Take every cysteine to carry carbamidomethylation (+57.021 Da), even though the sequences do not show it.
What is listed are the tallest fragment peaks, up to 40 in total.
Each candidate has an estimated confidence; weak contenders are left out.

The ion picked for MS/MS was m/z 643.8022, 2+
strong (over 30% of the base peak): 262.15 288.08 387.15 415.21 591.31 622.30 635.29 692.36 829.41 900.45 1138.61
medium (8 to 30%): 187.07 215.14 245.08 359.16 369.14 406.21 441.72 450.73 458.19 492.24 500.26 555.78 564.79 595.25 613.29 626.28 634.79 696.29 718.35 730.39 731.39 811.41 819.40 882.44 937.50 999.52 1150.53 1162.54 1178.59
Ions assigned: y_2 +SR at 262.15; y_4 +TE at 492.24; y_5 +V at 591.31; y_6 +T at 692.36; y_7 +H at 829.41; y_7²⁺ at 415.21; y_8 +A at 900.45; y_8²⁺ at 450.73; y_9 +V at 999.52; y_9²⁺ at 500.26; y_10²⁺ +E at 564.79; b_2 +[Carbamyl]-DE at 288.08; b_3 +V at 387.15; b_4 +A at 458.19; b_5 +H at 595.25; b_6 +T at 696.29; y_7-H2O at 811.41; y_7-H2O²⁺ at 406.21; y_8-H2O at 882.44; y_8-H2O²⁺ at 441.72; y_10-H2O²⁺ at 555.78; b_3-H2O at 369.14; a_3 at 359.16; precursor-H2O²⁺ at 634.79; precursor-NH3²⁺ at 635.29
Ranking:
#1 [Carbamyl]-DEVAHTVTESR (confidence 99%)
PTMs: carbamylation on the N-terminus
Molecular formula: C51H83N17O22
Precursor error: -0.0 ppm
Explained intensity: 75%
Backbone bonds with an ion: 8 of 10
Protein: RAC-beta serine/threonine-protein kinase (AKT2, P31751)
Position in protein: 192-202

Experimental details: The sample comes from Homo sapiens. The sample: strain: BT-474; material: cultured breast cancer cells; extract: full proteome, hydrophilic strong anion exchange fractionation; fraction: 12. Proteins were proteolysed with trypsin. For these spectra the fragmentation method was HCD.